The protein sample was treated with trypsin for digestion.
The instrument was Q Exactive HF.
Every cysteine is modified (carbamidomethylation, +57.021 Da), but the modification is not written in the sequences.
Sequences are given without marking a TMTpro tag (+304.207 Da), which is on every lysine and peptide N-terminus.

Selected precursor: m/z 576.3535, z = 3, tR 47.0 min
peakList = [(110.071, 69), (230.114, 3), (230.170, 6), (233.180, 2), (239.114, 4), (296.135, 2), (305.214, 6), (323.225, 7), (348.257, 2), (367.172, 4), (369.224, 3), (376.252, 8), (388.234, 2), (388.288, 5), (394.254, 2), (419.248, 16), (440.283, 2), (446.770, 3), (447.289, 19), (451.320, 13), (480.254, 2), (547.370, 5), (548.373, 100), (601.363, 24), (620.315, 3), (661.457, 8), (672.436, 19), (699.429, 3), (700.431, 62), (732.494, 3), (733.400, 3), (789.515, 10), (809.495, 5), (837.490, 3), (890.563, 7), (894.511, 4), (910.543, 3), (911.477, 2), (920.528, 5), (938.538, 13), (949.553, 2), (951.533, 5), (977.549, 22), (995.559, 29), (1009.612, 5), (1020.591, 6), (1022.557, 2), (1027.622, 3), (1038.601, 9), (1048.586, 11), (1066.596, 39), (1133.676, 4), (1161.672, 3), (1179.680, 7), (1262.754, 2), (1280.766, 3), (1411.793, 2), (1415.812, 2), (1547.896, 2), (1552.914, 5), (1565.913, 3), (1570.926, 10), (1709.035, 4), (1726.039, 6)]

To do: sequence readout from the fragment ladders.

The precursor is at m/z 576.3535, its charge is 3+, and its neutral mass is 1726.039 Da.

y ions: C-terminus first, starting mass water plus a proton (19.018):
y1 451.320: +432.302 = K(+304.21)
y2 548.373: +97.053 = P
y3 661.457: +113.084 = L/I
y4 732.494: +71.037 = A
y5 789.515: +57.021 = G
y6 890.563: +101.048 = T
y7 1027.622: +137.059 = H
y? 1280.766: +253.144 = a mass that would fit P + R
From the end of the y ladder to the whole peptide (MH+): 446.28 = a mass that would fit A + A, after taking off the terminal +304.21

The b series goes from the N-terminus, and its starting value is a proton (1.007):
b1 376.252: +375.245 = A with the terminal +304.21
b2 447.289: +71.037 = A
b4 601.363: +154.074 = a mass that would fit G + P
b5 700.431: +99.068 = V
b6 837.490: +137.059 = H
b7 938.538: +101.048 = T
b8 995.559: +57.021 = G
b9 1066.596: +71.037 = A
b10 1179.680: +113.084 = L/I
MH+ minus water minus the last b ion: 529.36 = a mass that would fit K(+304.21) + P

So far the sequence reads AA<gap 154.074>VHTGALPK, with masses in place of the unread parts. L is written for L/I.

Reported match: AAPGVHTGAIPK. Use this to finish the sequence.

The gap of 154.074 is PG, calculated 154.074.
Its calculated mass is 1726.039 Da, and the precursor gives 1726.039.

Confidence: secure
Identified fragments: 110.071 = imm H; 230.114 = int. TGA; 239.114 = int. HT; 296.135 = int. HTG; 305.214 = tag ion; 348.257 = a1; 367.172 = int. HTGA; 376.252 = b1; 419.248 = b6²⁺; 447.289 = b2; 451.320 = y1; 548.373 = y2; 601.363 = b4; 661.457 = y3; 672.436 = a5; 700.431 = b5; 732.494 = y4; 789.515 = y5; 809.495 = a6; 837.490 = b6; 890.563 = y6; 910.543 = a7; 920.528 = b7-H2O; 938.538 = b7; 977.549 = b8-H2O; 995.559 = b8; 1009.612 = y7-H2O; 1027.622 = y7; 1038.601 = a9; 1048.586 = b9-H2O; 1066.596 = b9; 1161.672 = b10-H2O; 1179.680 = b10; 1262.754 = y10-H2O; 1280.766 = y10